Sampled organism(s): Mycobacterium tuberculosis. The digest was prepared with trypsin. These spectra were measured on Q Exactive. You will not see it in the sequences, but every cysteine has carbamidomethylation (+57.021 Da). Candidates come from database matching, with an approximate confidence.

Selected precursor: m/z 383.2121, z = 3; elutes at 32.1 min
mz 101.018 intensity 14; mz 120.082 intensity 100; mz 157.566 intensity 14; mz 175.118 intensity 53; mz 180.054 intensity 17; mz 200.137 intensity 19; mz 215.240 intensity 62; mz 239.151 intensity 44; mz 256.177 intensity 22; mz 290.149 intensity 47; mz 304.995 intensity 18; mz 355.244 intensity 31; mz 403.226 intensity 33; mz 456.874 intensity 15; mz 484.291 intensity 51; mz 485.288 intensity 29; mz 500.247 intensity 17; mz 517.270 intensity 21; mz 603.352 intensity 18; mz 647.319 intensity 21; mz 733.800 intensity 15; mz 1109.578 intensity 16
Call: VRVEFNIDR [0.99]
Modifications: none
Formula: C50H82N16O15
Theoretical neutral mass: 1146.6146 Da
Precursor error: -0.1 ppm
Backbone bonds with an ion: 7 of 8
Measured neutral mass: 1146.614 Da
Order not shown by the fragments: V1-R2
Fragment ions: 120.082 (immonium F), 175.118 (y1), 239.151 (b2-NH3), 256.177 (b2), 290.149 (y2), 355.244 (b3), 403.226 (y3), 484.291 (b4), 500.247 (y4-NH3), 517.270 (y4), 647.319 (y5-NH3)